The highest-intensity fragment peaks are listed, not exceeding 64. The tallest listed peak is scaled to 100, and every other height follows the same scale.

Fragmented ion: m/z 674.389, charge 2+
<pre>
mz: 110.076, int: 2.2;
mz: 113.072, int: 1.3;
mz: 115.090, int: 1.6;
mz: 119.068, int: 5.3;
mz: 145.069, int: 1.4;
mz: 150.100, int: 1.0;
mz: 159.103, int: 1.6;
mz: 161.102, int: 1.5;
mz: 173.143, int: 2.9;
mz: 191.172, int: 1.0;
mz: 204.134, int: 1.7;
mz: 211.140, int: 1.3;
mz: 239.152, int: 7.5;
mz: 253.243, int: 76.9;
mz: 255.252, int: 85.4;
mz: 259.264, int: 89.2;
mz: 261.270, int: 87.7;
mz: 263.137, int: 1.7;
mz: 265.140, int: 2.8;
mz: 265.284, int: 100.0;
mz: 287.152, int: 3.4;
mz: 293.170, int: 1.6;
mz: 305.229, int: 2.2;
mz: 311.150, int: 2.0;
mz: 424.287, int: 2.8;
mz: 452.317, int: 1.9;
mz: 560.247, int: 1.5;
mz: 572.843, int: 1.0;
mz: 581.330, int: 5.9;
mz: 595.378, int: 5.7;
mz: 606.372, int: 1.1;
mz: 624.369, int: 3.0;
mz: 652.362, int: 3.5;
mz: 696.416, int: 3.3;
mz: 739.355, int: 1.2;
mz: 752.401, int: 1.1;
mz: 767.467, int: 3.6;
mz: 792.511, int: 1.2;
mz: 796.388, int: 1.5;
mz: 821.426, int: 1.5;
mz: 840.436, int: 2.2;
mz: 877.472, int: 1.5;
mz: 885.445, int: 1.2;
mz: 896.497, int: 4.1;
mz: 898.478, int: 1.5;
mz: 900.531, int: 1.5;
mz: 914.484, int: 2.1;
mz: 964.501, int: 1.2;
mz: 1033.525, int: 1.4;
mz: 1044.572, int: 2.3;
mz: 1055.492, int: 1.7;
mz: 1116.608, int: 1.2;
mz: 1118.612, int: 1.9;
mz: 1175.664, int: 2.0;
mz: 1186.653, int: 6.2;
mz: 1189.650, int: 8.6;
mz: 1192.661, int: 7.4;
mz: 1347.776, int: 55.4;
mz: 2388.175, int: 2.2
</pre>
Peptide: [TMTpro]-FEATSGK[TMTpro]
Confidence in the match: 90%
Modifications: a TMTpro tag on the N-terminus and a TMTpro tag on K7
Bonds covered: 5 of 6
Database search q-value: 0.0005
Observed mass: 1346.763 Da
Peaks accounted for:
ion	m/z
a1	424.287
b2	581.330
y3	595.378
a3	624.369
b3	652.362
y4	696.416
y5	767.467
b5	840.436
y6	896.497
p	1347.776

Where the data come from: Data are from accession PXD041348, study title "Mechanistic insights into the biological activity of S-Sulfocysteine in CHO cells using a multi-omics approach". Organism of origin: Cricetulus griseus. Sample details: run type: fraction series; strain: CHO-K1 GS; material: cells; extract: tryptic peptides, high pH reversed-phase fraction; fraction: fraction 3. Proteins were cut into peptides with trypsin. The peptides were measured on timsTOF Pro.